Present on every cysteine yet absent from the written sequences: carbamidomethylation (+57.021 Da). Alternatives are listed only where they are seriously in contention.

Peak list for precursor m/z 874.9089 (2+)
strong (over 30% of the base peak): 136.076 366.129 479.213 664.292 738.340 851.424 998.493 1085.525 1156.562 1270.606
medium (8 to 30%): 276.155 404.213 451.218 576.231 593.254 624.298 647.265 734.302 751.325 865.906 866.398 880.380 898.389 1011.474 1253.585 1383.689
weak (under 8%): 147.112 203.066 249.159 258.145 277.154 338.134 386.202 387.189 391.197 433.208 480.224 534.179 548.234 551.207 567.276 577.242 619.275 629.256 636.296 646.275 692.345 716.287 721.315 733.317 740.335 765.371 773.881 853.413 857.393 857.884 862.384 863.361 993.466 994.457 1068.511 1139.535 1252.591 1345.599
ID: SDYINASFINGYQEK
How sure: 99%
Modified residues: none; Elemental formula: C78H113N19O27; Calculated mass: 1747.8053 Da; Error: -1.2 ppm; Share of listed intensity explained: 92%; Bonds covered: 13 of 14
What each peak is:
136.076: imm Y
147.112: y1+
203.066: b2+
249.159: internal YI-CO
258.145: y2-H2O+
276.155: y2+
277.154: internal YI
338.134: a3+
366.129: b3+
386.202: y3-H2O+
387.189: y3-NH3+
391.197: internal YIN
404.213: y3+
451.218: a4+
479.213: b4+
567.276: y4+
576.231: b5-NH3+
593.254: b5+
624.298: y5+
636.296: a6+
647.265: b6-NH3+
664.292: b6+
692.345: y12++
721.315: y6-NH3+
733.317: b7-H2O+
734.302: b7-NH3+
738.340: y6+
751.325: b7+
765.371: y13-NH3++
773.881: y13++
851.424: y7+
865.906: precursor-H2O++
866.398: precursor-NH3++
880.380: b8-H2O+
898.389: b8+
993.466: b9-H2O+
994.457: b9-NH3+
998.493: y8+
1011.474: b9+
1085.525: y9+
1139.535: y10-NH3+
1156.562: y10+
1252.591: y11-H2O+
1253.585: y11-NH3+
1270.606: y11+
1345.599: b12+
1383.689: y12+

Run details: The specimen is from Homo sapiens. Dissociation method: HCD.